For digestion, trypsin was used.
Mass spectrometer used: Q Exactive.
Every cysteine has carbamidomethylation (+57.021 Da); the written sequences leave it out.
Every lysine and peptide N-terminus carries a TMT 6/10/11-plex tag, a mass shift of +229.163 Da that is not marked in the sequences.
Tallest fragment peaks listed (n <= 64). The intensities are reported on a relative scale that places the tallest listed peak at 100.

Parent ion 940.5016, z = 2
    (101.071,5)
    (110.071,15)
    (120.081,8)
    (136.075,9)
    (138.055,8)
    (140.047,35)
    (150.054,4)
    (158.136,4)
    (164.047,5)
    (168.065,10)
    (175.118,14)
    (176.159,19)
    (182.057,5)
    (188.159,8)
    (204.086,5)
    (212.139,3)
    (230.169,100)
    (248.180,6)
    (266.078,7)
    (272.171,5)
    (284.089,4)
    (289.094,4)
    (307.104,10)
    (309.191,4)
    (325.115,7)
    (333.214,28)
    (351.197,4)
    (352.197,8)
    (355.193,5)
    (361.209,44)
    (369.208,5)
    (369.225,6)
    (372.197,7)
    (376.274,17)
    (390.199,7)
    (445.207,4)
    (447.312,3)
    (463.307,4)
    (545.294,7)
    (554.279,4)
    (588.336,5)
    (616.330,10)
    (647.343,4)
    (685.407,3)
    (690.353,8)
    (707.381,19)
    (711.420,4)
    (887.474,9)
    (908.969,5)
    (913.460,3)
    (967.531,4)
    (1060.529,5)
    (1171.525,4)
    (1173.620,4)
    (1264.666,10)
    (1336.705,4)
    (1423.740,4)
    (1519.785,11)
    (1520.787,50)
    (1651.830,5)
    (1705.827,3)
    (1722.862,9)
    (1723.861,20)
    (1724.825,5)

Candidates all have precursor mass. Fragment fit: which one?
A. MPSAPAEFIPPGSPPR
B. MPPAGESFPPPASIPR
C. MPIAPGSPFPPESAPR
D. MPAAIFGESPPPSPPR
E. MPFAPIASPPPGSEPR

Option A.

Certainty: almost certain
Peak assignments: 230.169 = tag ion | 361.209 = b1+ | 333.214 = a1+ | 707.381 = y7+ | 175.118 = y1+ | 1519.785 = y15+ | 1264.666 = y12+ | 616.330 = b4+ | 690.353 = y7-NH3+ | 352.197 = y3-NH3+ | 120.081 = imm F | 545.294 = b3+ | 390.199 = internal EFI | 369.225 = y3+ | 1060.529 = b8+ | 588.336 = a4+ | 272.171 = y2+ | 445.207 = internal PAEF | 1173.620 = b9+ | 967.531 = y9+ | 913.460 = b7+